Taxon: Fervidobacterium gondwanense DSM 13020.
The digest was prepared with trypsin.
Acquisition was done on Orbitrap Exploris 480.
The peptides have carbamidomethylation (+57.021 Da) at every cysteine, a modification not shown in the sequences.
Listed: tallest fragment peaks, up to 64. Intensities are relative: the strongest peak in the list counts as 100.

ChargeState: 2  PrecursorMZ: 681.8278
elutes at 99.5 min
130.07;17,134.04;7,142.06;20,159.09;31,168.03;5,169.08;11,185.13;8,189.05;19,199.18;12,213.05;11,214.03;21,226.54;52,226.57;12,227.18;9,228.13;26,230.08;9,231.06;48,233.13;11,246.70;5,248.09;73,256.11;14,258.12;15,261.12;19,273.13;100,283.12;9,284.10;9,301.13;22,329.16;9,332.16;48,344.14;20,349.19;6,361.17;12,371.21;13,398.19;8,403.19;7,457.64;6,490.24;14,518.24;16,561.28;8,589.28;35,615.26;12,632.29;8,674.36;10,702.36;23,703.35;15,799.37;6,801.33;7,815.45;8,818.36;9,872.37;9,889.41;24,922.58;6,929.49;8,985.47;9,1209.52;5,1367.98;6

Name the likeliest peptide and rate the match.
{"NWPYAWALLND": "99%"}

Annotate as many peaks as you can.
{"y1": 134.04, "imm. W": 159.09, "internal-AL": 185.13, "internal-LL-28": 199.18, "internal-LL": 227.18, "internal-LN": 228.13, "y2-18": 230.08, "y2-17": 231.06, "internal-PY-28": 233.13, "y2": 248.09, "internal-AW": 258.12, "internal-PY": 261.12, "a2": 273.13, "b2-18": 283.12, "b2-17": 284.10, "b2": 301.13, "internal-AWA": 329.16, "internal-PYA": 332.16, "y3-17": 344.14, "y3": 361.17, "internal-WAL": 371.21, "b3": 398.19, "internal-WPYA": 518.24, "internal-PYAWA": 589.28, "b5-17": 615.26, "b5": 632.29, "internal-PYAWAL": 702.36, "b6-17": 801.33, "b6": 818.36, "b7-17": 872.37, "b7": 889.41, "b8-17": 985.47}